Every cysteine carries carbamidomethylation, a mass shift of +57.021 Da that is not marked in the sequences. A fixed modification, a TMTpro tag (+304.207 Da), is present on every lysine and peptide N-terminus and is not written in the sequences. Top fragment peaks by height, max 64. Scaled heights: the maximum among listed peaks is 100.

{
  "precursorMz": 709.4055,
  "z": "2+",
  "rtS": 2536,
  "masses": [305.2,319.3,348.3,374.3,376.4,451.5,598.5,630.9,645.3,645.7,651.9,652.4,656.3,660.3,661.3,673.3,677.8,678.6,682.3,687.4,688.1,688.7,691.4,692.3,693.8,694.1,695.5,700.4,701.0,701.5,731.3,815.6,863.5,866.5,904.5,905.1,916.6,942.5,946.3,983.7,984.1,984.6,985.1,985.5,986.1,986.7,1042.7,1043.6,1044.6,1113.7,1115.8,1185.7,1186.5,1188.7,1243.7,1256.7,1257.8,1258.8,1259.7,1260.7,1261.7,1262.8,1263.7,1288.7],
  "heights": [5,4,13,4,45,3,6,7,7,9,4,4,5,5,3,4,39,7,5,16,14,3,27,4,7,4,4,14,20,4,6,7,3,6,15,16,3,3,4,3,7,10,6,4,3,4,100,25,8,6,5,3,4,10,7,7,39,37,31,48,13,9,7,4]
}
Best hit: APTIQTQAQR
Confidence: 98%
Molecular formula: C54[13C]7H105N17[15N]2O19
Monoisotopic mass: 1416.8010 Da
Precursor error: -3.2 ppm
Bond coverage: 7 of 9
Order not shown by the fragments: P2-I4
Interpreted peaks: 374.3 [y3+], 731.3 [y6+], 1042.7 [y9+], 376.4 [b1+], 687.4 [b4+], 815.6 [b5+], 916.6 [b6+], 1115.8 [b8+], 1243.7 [b9+], 348.3 [a1+], 700.4 [precursor-H2O++], 1043.6 [y9+ M+1]

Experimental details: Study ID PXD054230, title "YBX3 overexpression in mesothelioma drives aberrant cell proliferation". The sample material stems from Homo sapiens. Recorded for this sample: material: cultured cells; extract: OOPS interface (RNA-bound proteins); mixed conditions: mesothelioma patient-derived cell lines 7T, 8T, 13T and healthy primary control cells. The proteins underwent trypsin digestion. The spectra come from Orbitrap Fusion Lumos, and fragmentation was by CID. Fragment tolerance: 0.5 m/z.